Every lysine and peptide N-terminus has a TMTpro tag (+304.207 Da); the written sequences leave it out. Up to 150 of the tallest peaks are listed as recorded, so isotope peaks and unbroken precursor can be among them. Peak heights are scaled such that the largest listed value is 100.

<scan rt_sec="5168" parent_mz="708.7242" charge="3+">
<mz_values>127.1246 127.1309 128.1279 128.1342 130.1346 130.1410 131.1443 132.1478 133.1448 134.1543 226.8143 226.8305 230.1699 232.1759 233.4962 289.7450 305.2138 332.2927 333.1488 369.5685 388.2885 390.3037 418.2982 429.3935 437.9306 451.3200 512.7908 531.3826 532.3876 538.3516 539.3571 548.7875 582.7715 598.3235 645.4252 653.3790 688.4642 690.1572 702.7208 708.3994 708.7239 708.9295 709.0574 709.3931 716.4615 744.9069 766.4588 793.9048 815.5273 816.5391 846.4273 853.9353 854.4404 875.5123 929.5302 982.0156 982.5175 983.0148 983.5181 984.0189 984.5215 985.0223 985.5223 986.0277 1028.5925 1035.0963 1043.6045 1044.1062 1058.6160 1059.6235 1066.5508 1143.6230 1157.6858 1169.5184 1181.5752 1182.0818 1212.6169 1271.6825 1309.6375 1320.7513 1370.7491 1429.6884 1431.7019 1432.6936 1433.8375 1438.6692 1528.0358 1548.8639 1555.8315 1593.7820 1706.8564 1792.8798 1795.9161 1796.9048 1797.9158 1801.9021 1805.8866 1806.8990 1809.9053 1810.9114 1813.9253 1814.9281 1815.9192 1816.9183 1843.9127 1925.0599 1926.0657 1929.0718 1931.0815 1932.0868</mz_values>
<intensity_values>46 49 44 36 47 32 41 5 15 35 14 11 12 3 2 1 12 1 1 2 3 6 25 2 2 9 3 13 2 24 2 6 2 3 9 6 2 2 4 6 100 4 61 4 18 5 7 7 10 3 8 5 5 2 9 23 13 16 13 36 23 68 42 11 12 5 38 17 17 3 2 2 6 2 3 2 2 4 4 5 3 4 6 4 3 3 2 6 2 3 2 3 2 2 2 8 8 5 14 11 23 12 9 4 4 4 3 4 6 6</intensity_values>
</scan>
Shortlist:
1. LINAVQDVYLDSK plus a potassium ion in place of a proton (+37.956 Da), site not determined (prob. 0.90)
Annotated peaks: 127.1246 = tag reporter; 127.1309 = tag reporter; 128.1279 = tag reporter; 128.1342 = tag reporter; 130.1346 = tag reporter; 130.1410 = tag reporter; 131.1443 = tag reporter; 132.1478 = tag reporter; 133.1448 = tag reporter; 134.1543 = tag reporter; 305.2138 = intact tag; 390.3037 = a_1; 418.2982 = b_1; 451.3200 = y_1; 531.3826 = b_2; 532.3876 = b_2+i; 538.3516 = y_2; 539.3571 = y_2+i; 645.4252 = b_3; 653.3790 = y_3; 688.4642 = a_4; 702.7208 = p-H2O(3+); 708.7239 = p(3+); 709.0574 = p(3+)+i; 709.3931 = p(3+)+2i; 716.4615 = b_4; 766.4588 = y_4; 815.5273 = b_5; 853.9353 = y_12(2+); 854.4404 = y_12(2+)+i; 929.5302 = y_5; 1028.5925 = y_6; 1181.5752 = y_7; 1309.6375 = y_8; 1593.7820 = y_11; 1706.8564 = y_12

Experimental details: The digesting enzyme was trypsin. Acquisition was done on Orbitrap Fusion Lumos.